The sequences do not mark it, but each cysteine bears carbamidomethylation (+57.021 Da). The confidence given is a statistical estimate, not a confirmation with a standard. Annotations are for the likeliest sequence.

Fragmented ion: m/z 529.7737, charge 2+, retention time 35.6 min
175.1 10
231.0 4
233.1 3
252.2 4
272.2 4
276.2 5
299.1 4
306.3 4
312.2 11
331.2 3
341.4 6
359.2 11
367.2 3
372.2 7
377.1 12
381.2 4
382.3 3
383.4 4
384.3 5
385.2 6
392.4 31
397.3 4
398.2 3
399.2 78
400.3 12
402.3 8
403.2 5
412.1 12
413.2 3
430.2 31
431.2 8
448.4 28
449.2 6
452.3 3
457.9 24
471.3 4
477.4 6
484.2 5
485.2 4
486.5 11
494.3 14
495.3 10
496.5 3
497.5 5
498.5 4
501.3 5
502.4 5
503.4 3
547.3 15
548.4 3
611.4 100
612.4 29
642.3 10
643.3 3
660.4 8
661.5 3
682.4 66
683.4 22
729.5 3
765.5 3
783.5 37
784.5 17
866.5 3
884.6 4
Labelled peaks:
175.1	y(1) +R
312.2	y(2) +H
399.2	y(3) +S
611.4	y(5) +VI
682.4	y(6) +A
783.5	y(7) +T
392.4	y(7) 2+
457.9	y(8) 2+ +M
486.5	y(9) 2+ +G
276.2	b(3) +SGM
377.1	b(4) +T
448.4	b(5) +A
547.3	b(6) +V
660.4	b(7) +I
884.6	b(9) +SH
381.2	y(3)-H2O
494.3	y(4)-H2O
765.5	y(7)-H2O
359.2	b(4)-H2O
430.2	b(5)-H2O
642.3	b(7)-H2O
729.5	b(8)-H2O
866.5	b(9)-H2O
400.3	y(3) isotope
431.2	b(5)-H2O isotope
449.2	b(5) isotope
548.4	b(6) isotope
612.4	y(5) isotope
643.3	b(7)-H2O isotope
661.5	b(7) isotope
683.4	y(6) isotope
784.5	y(7) isotope
Proposed sequence: SGMTAVISHR (99%)
Modifications: none; Molecular formula: C43H75N15O14S; Share of listed intensity explained: 80%; Bond coverage: 9 of 9; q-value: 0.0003; Taxon: Mesomycoplasma hyopneumoniae; Stretches of unproven order: none

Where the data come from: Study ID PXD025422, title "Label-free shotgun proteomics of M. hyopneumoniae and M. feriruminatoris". Species in the dataset: Mesomycoplasma hyopneumoniae 232 and Mycoplasma feriruminatoris. Experimental condition: strain: 232; material: cells; medium: Hayflick medium without glucose with 0.5% sodium pyruvate; time: 48 h growth. The protease used was trypsin. For these measurements the instrument was LTQ Orbitrap Velos and fragmentation was done by CID. Expect fragment mass errors of up to 0.5 m/z.